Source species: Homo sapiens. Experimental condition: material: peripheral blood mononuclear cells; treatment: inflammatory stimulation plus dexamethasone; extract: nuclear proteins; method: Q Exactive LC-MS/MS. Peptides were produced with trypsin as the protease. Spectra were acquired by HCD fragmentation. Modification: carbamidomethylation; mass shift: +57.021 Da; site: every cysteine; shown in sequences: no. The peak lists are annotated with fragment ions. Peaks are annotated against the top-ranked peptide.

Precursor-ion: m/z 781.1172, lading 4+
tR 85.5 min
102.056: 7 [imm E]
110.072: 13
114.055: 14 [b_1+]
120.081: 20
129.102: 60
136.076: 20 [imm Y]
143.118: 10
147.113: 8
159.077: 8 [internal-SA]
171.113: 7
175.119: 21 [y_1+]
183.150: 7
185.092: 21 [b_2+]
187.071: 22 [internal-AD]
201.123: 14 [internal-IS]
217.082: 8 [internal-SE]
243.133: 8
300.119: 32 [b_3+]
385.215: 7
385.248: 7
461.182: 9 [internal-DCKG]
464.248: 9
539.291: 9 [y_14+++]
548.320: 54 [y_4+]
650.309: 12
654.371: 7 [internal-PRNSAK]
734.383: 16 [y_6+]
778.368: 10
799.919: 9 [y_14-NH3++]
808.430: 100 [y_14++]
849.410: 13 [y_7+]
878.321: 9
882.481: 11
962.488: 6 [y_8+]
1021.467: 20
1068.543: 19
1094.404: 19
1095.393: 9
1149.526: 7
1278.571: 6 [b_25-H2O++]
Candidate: (+42.01)-AADISESSGADCKGDPRNSAKLDADYPLR (confidence 0.90)
Modifications: acetylation on the N-terminus | Precursor error: -0.7 ppm | Intensity explained: 59% | Source protein: Density-regulated protein (DENR, O43583) | Species: Homo sapiens | Observed mass: 3120.440 Da